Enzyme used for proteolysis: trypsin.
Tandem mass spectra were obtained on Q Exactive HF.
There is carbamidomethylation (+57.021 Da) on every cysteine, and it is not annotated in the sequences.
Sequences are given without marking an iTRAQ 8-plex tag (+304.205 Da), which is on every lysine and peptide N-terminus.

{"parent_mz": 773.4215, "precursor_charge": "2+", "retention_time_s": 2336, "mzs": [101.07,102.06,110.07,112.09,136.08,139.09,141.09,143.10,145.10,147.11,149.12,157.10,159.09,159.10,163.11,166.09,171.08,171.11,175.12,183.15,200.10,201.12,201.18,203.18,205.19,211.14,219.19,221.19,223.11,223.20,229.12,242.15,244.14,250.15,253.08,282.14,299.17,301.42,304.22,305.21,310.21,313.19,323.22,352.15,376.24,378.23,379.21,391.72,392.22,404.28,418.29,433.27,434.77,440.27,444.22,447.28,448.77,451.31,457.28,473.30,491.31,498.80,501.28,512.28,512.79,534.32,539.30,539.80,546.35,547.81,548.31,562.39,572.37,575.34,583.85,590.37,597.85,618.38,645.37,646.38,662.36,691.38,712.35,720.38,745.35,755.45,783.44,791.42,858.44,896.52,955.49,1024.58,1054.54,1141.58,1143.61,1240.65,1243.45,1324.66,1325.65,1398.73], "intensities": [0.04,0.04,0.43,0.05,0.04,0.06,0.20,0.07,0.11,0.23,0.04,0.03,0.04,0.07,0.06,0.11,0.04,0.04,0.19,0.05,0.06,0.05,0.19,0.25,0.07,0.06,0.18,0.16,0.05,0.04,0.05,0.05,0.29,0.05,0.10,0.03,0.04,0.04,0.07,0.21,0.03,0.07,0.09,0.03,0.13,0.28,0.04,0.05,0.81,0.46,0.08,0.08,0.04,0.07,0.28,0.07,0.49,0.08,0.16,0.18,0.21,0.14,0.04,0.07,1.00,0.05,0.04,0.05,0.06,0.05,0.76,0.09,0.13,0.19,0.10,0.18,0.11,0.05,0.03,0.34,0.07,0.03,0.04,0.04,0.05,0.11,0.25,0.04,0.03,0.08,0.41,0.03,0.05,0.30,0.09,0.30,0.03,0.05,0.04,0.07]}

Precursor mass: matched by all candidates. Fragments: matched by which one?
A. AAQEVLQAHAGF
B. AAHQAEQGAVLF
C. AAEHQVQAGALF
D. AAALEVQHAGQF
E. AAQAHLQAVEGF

E - AAQAHLQAVEGF. The b and y ions that match come to 5 for A, 3 for B, 2 for C, 2 for D and 13 for E.

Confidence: 99%
Ion assignments: 101.07 [imm(Q)]; 102.06 [imm(E)]; 110.07 [imm(H)]; 166.09 [y1]; 223.11 [y2]; 299.17 [internal-QAV]; 313.19 [internal-LQA]; 352.15 [y3]; 379.21 [internal-HLQ]; 448.77 [b6++]; 512.79 [b7++]; 539.30 [b8-H2O++]; 539.80 [b8-NH3++]; 548.31 [b8++]; 575.34 [b3]; 597.85 [b9++]; 618.38 [a4]; 646.38 [b4]; 662.36 [b10++]; 755.45 [a5]; 783.44 [b5]; 896.52 [b6]; 1024.58 [b7]